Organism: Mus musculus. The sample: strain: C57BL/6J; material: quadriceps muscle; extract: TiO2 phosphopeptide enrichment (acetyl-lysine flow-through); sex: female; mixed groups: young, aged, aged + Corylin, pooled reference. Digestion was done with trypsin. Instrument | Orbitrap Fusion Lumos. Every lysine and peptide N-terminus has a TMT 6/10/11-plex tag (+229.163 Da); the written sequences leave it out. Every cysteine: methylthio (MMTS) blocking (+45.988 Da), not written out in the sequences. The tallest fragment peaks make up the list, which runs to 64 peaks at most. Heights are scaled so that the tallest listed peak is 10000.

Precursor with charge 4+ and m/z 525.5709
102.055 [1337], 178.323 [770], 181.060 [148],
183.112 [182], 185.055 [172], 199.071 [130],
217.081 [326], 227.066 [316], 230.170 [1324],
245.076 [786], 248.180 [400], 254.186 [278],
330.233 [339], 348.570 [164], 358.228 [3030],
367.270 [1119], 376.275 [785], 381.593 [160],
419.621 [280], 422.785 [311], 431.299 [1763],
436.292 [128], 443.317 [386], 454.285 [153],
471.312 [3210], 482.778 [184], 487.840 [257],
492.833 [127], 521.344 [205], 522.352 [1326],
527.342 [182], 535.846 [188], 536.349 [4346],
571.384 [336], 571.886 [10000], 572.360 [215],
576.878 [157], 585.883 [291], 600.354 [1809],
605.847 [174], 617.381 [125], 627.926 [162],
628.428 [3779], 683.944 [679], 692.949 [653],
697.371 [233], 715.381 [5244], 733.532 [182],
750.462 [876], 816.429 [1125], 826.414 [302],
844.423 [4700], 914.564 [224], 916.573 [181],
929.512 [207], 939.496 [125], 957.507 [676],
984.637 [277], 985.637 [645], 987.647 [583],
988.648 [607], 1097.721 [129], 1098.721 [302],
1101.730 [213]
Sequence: QLEDELVS[Dehydrated]LQKK
Match probability: 0.90
Mods: dehydration on S8
Elemental formula: C86[13C]12H166N19[15N]3O27
Calculated monoisotopic mass: 2098.2606 Da
Matched intensity: 80%
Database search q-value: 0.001
From protein: Tropomyosin alpha-1 chain (Tpm1, P58771)
Protein's organism: Mus musculus
Observed mass: 2098.254 Da
Peak assignments: {"immonium E": 102.055, "int S[Dehydrated]L": 183.112, "int ED-CO": 217.081, "int ED-H2O": 227.066, "whole tag": 230.170, "int ED": 245.076, "a1": 330.233, "y5³⁺": 348.570, "b1": 358.228, "y2²⁺": 367.270, "y1": 376.275, "y6³⁺": 381.593, "y3-NH3²⁺": 422.785, "y3²⁺": 431.299, "a2": 443.317, "b2-NH3": 454.285, "b2": 471.312, "y4²⁺": 487.840, "y5²⁺": 522.352, "y6²⁺": 571.886, "a3": 572.360, "b3": 600.354, "y7²⁺": 628.428, "y8-H2O²⁺": 683.944, "y8²⁺": 692.949, "b4-H2O": 697.371, "b4": 715.381, "y2": 733.532, "y9²⁺": 750.462, "a5": 816.429, "b5-H2O": 826.414, "b5": 844.423, "a6": 929.512, "b6-H2O": 939.496, "b6": 957.507}